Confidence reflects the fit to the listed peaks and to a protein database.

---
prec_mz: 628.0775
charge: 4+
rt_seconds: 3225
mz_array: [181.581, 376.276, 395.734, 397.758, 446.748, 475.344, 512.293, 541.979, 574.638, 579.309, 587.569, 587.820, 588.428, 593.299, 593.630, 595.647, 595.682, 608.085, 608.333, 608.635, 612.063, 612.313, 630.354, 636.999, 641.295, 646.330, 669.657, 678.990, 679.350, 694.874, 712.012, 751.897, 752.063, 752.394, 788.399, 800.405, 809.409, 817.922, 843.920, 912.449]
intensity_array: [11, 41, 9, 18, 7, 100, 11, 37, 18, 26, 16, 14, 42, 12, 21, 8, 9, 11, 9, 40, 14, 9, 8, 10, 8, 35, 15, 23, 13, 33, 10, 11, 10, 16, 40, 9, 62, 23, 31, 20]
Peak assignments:
- 475.344: y2
- 809.409: b10 2+
- 588.428: y3
- 376.276: y1
- 788.399: b5
- 694.874: b8 2+
- 843.920: b11-H3PO4 2+
- 678.990: b13 3+
- 912.449: b12-H3PO4 2+
- 574.638: y10 3+
- 397.758: y5-H3PO4 2+
- 752.394: b9 2+ 13C
- 751.897: b9 2+
- 512.293: y7-H3PO4 2+
- 712.012: b14 3+
- 800.405: b10-H2O 2+
- 641.295: b12 3+
- 630.354: b7 2+
- 446.748: y5 2+
Proposed peptides:
* [+229.1629]-NSIEDNK[+229.1629]ENDS[+79.9663]HLVK[+229.1629], probability 0.99
Theoretical neutral mass: 2508.2830 Da; Precursor error: -0.8 ppm; Explained intensity: 59%; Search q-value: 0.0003; Precursor neutral mass: 2508.281 Da

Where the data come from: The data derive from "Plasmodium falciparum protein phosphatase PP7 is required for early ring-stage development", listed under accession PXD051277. Material from Plasmodium falciparum 3D7 was analysed. Sample conditions: strain: 3D7 DiCre PP7-HA:loxP; material: schizonts (saponin-lysed parasite pellet); medium: RPMI 1640 with Albumax II in human erythrocytes; extract: SMOAC phosphopeptide enrichment, basic reversed-phase fractionation; tmt channels: vehicle (DMSO) vs rapamycin-induced PP7 disruption, 5 each; fraction: fraction 4. Proteins were subjected to digestion with trypsin. Instrument = Orbitrap Eclipse; fragmentation = CID.